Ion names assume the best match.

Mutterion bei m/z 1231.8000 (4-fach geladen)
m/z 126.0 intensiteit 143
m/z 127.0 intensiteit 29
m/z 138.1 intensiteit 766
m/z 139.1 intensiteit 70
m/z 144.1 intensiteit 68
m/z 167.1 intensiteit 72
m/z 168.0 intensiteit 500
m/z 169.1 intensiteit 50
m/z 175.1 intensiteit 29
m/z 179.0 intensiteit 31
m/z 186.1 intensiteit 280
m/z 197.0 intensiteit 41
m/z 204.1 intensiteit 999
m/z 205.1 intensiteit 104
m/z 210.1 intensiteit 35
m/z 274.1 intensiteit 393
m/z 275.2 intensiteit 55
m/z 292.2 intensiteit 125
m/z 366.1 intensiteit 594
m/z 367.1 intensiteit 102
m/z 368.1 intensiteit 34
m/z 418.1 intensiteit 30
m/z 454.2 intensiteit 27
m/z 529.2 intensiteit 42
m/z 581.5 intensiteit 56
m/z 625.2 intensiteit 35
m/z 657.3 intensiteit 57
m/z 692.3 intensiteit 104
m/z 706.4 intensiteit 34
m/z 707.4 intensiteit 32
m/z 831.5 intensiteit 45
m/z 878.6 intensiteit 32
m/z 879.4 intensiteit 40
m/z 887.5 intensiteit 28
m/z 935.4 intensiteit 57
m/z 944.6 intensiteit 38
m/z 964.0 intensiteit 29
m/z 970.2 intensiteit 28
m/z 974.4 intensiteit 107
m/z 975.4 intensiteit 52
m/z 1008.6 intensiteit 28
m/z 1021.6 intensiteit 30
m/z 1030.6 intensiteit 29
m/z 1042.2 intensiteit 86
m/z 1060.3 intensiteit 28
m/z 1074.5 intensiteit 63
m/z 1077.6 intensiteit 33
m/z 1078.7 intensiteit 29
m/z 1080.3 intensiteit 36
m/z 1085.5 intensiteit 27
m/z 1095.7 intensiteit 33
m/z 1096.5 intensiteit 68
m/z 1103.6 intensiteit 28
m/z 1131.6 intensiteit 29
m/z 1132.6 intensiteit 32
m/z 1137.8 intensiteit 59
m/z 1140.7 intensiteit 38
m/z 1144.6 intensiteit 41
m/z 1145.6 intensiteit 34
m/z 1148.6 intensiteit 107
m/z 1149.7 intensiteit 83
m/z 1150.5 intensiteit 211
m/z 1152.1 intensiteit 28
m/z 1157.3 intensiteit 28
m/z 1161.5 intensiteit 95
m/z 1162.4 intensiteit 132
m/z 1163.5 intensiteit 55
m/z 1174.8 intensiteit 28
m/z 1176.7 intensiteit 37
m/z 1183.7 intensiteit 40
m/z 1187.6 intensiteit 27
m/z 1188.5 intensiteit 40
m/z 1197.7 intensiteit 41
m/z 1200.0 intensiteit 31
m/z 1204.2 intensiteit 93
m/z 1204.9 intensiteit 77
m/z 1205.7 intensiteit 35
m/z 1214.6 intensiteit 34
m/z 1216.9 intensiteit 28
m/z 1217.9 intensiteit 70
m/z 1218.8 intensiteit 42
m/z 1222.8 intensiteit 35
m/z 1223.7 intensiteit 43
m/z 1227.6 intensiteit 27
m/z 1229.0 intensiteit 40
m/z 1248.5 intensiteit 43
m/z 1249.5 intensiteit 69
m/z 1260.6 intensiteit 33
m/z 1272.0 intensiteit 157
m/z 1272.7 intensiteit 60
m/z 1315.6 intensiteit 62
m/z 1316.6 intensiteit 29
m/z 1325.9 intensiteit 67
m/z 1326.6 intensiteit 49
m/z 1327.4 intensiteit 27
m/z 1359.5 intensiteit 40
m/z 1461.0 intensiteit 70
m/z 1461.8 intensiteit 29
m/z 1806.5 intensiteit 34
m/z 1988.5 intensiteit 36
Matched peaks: no assignments
Top candidate: none found
Measured neutral mass: 4923.171 Da

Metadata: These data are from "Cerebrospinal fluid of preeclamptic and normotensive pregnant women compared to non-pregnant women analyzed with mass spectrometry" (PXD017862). Species of origin: Homo sapiens. Sample details: material: cerebrospinal fluid. Digested with trypsin. Acquired on Orbitrap Fusion Lumos with HCD. Fragment m/z values are accurate only to about 0.5.